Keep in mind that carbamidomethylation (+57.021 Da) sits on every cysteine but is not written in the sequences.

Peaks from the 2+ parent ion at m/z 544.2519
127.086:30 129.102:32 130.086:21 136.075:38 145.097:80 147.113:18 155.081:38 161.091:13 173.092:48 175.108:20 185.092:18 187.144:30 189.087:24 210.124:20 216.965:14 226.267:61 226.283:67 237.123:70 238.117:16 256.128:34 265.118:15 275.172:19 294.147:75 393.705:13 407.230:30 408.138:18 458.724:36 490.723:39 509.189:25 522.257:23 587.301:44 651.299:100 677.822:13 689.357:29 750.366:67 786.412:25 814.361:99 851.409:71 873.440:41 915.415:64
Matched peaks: 129.102: y1-H2O; 130.086: y1-NH3; 136.075: imm. Y; 145.097: a2; 147.113: y1; 155.081: b2-H2O; 173.092: b2; 237.123: int TY-CO; 256.128: b3-H2O; 265.118: int TY; 294.147: y2; 407.230: y3; 408.138: int YED; 509.189: int TYED; 522.257: y4; 587.301: y5-CH4SO; 651.299: y5; 750.366: y6-CH4SO; 814.361: y6; 851.409: y7-CH4SO; 915.415: y7
ID: ATTYEDIM(ox)K - 99%
Molecular formula: C46H74N10O18S
Calculated monoisotopic mass: 1086.4903 Da
Precursor error: -1.0 ppm
Intensity explained: 66%
Backbone bonds with an ion: 7 of 8
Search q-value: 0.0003
Precursor neutral mass: 1086.489 Da
Order not fixed by the main ion series: A1-T2

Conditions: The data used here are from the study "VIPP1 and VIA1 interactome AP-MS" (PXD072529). The study's record names Synechocystis sp. PCC 6803 and Chlamydomonas reinhardtii. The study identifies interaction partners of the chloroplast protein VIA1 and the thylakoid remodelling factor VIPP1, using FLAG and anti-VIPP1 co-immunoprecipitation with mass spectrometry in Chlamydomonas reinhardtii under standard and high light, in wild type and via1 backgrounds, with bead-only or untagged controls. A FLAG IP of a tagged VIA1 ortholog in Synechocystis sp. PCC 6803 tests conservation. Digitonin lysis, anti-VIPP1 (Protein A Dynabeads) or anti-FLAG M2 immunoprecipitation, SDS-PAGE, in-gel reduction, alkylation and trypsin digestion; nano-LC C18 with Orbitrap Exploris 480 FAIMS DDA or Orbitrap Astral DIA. The enzyme used for digestion was trypsin. The fragments were produced by HCD.